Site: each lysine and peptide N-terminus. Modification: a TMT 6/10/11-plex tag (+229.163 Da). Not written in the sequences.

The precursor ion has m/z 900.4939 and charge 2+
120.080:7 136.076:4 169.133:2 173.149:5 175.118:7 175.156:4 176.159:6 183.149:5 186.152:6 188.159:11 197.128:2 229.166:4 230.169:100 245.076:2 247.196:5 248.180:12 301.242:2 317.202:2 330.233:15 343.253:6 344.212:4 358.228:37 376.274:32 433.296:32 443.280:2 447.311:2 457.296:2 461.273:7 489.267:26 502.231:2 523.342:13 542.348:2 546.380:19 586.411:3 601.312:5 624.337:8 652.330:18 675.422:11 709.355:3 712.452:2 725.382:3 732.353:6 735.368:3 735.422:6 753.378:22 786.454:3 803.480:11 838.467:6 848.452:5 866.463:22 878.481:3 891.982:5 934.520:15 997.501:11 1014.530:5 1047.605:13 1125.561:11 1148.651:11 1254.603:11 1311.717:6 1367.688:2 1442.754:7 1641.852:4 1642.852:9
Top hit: QMYTLMQEIGK
Conf.: 99%
Runners-up: none found
Molecular formula: C74[13C]8H136N16[15N]2O22S2
Monoisotopic mass: 1798.9727 Da
Intensity explained: 75%
Bonds covered: 10 of 10
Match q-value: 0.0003
Protein match: Cytochrome P450 6g1 (Cyp6g1, Q9V674)
Organism: Drosophila melanogaster
Observed mass: 1798.973 Da
Peak annotations:
y_1 376.274
y_2 433.296
y_3 546.380
y_4 675.422
y_5 803.480
y_6 934.520
y_7 1047.605
y_8 1148.651
y_9 1311.717
y_10 1442.754
b_1 358.228
b_2 489.267
b_3 652.330
b_4 753.378
b_5 866.463
b_6 997.501
b_7 1125.561
b_8 1254.603
b_9 1367.688
y_5-17 786.454
b_4-18 735.368
b_5-18 848.452
a_1 330.233
a_2 461.273
a_3 624.337
a_4 725.382
a_5 838.467
precursor-17^2 891.982
LMQE internal 502.231
Y immonium 136.076
tag ion 230.169

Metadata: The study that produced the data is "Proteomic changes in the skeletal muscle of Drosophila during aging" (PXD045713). The sample comes from Drosophila melanogaster. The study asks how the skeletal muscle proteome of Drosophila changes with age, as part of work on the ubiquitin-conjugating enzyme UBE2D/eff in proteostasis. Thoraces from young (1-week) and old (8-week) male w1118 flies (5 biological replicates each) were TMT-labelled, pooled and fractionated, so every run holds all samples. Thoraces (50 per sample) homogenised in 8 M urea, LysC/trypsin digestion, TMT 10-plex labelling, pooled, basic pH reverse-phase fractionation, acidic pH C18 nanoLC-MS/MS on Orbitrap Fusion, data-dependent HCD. Sample details: run type: fraction series; strain: w1118; material: thorax (skeletal muscle), male; mixed conditions: age 1 week and 8 weeks; fraction: 4. enzyme=trypsin. For these measurements the instrument was Orbitrap Fusion and fragmentation was done by HCD.